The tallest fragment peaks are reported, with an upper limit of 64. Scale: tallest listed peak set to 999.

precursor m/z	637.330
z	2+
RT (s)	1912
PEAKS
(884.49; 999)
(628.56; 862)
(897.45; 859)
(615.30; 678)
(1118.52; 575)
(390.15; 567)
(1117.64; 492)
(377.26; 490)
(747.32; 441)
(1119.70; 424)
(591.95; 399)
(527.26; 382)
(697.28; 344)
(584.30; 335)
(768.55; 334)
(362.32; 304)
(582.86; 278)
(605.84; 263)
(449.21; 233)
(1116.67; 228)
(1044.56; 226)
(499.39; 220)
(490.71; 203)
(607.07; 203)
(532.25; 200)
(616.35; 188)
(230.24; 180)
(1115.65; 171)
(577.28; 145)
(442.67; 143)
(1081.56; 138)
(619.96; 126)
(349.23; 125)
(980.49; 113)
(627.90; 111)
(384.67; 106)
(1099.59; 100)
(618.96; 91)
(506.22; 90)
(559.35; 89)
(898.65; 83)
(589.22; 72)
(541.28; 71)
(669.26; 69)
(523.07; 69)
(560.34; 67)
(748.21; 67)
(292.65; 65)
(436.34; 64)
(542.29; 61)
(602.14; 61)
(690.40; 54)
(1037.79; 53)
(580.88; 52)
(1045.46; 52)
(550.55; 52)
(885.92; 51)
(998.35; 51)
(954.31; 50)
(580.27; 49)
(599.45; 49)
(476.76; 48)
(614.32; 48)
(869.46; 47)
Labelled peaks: 349.23 b4++; 362.32 a1; 377.26 y3; 384.67 b5++; 390.15 b1; 442.67 y8++; 449.21 b6++; 499.39 a2; 506.22 y4; 527.26 b2; 559.35 y5-H2O; 577.28 y5; 584.30 b3; 628.56 parent-H2O++; 690.40 y6; 697.28 b4; 747.32 y7; 748.21 y7 M+1; 768.55 b5; 869.46 a6; 884.49 y8; 897.45 b6; 898.65 b6 M+1; 980.49 b7-H2O; 998.35 b7; 1081.56 b8-H2O; 1099.59 b8
Candidate sequences:
1. (tmt)-C(cam)HGLAETTR [secure]
Formula: C49[13C]4H89N16[15N]O17S; Monoisotopic mass: 1272.6448 Da; Intensity explained: 56%; Bonds covered: 8 of 8; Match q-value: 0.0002; From protein: F-box domain-containing protein (PAPYR_1575, A0ABQ8UTY9); Position in protein: 258-266; Organism: Paratrimastix pyriformis; Residues the ladder does not order: none

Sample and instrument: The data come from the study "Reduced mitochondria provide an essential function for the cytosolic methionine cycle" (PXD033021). The sample was sourced from Paratrimastix pyriformis. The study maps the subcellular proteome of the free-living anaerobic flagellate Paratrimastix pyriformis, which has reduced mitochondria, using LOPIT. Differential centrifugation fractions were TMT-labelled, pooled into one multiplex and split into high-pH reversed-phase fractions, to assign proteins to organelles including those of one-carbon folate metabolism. Sample conditions: material: cells; tmt channels: differential centrifugation subcellular fractions (LOPIT). Protease for the digest: trypsin. Instrument: Orbitrap Fusion, CID. Fragment tolerance: 0.5 m/z.